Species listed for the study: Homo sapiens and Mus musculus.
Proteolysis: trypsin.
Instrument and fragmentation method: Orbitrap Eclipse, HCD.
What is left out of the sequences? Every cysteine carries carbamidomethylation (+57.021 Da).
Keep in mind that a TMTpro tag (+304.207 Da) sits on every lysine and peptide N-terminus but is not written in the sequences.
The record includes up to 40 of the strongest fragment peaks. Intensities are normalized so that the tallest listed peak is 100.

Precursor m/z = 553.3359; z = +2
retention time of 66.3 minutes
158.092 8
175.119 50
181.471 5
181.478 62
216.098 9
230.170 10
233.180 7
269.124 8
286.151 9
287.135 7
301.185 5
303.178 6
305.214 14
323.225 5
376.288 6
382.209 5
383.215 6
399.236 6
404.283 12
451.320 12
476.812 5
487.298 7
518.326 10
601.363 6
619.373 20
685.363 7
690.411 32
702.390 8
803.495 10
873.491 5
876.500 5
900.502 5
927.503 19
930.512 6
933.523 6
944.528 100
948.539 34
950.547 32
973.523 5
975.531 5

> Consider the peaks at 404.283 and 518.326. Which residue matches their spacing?
The residue matching the gap of 114.043 is asparagine (N), residue mass 114.043.

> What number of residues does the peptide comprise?
It has 7 residues.

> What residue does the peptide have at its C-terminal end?
Arginine (R).

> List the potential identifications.
#1 VNTALQR - 99%

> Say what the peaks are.
- 158.092: y(1)-NH3
- 175.119: y(1)
- 269.124: internal NTA-H2O
- 286.151: y(2)-NH3
- 287.135: internal NTA
- 303.178: y(2)
- 305.214: whole tag
- 376.288: a(1)
- 399.236: y(3)-NH3
- 404.283: b(1)
- 487.298: y(4)
- 518.326: b(2)
- 601.363: b(3)-H2O
- 619.373: b(3)
- 685.363: y(6)-NH3
- 690.411: b(4)
- 702.390: y(6)
- 803.495: b(5)